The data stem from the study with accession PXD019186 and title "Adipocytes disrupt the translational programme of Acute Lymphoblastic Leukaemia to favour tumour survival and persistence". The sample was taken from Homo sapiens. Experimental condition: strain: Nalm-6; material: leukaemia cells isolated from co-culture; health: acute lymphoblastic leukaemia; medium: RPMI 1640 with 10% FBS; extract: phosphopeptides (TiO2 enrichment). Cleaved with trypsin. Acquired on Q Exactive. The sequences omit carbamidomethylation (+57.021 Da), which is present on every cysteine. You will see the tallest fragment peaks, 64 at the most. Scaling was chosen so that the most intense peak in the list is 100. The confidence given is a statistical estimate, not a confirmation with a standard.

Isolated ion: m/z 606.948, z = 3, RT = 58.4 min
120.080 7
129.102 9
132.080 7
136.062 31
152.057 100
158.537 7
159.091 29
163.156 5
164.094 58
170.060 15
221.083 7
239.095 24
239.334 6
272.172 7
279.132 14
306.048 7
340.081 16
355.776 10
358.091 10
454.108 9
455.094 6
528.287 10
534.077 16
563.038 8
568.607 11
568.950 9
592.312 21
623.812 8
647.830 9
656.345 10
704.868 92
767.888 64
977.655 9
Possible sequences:
1. WGS(+79.97)PQQRPPISENSR - probable, 90%
Modifications: phosphorylation on S3
Molecular formula: C74H116N25O27P
Calculated mass: 1817.8210 Da
Intensity explained: 36%
Bond coverage: 4 of 14
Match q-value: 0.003
Source protein: GRB2-associated-binding protein 2 (GAB2, Q9UQC2)
Location: 366-380
Organism: Homo sapiens
What each peak is:
imm. W 159.091
y9 2+ 528.287
y10 2+ 592.312
y11-NH3 2+ 647.830
y11 2+ 656.345
y12 2+ 704.868
y14-H3PO4 2+ 767.888